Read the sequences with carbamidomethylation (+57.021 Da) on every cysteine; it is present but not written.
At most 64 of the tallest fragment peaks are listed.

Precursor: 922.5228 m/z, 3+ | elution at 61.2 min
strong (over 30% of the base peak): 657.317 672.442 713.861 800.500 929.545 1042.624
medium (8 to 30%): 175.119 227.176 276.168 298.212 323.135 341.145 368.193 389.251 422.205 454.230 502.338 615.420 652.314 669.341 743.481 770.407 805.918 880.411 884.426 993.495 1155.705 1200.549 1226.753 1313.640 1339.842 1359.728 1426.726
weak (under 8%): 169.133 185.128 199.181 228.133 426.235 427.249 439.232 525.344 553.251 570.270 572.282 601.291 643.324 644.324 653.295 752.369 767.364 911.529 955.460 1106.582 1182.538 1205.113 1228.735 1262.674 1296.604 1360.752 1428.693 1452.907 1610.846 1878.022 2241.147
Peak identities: 800.500 (y(8)), 929.545 (y(9)), 1042.624 (y(10)), 672.442 (y(6)), 1200.549 (b(14)), 502.338 (y(4)), 1313.640 (b(15)), 1226.753 (y(12)), 1155.705 (y(11)), 743.481 (y(7)), 389.251 (y(3)), 276.168 (y(2)), 669.341 (b(7)), 652.314 (b(7)-NH3), 615.420 (y(5)), 1339.842 (y(13)), 422.205 (b(5)-NH3), 298.212 (internal LLA), 175.119 (y(1)), 1426.726 (b(16)), 227.176 (internal IL), 368.193 (b(4)), 884.426 (b(10)), 955.460 (b(11)), 553.251 (b(6)-NH3), 1610.846 (b(18)), 570.270 (b(6)), 185.128 (internal LA), 911.529 (y(9)-H2O), 1182.538 (b(14)-H2O), 199.181 (internal IL-CO), 439.232 (b(5)), 1452.907 (y(14)), 1296.604 (b(15)-NH3), 228.133 (internal GGI)
Best hit: NGPVAMVGSAAMGGILLALIEGAGILLTR [99%]
Cleavages seen: 21 of 28
Organism: Homo sapiens
Observed mass: 2764.547 Da

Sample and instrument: Taxonomy: Homo sapiens. Proteolysis was carried out with trypsin. Fragmentation | HCD.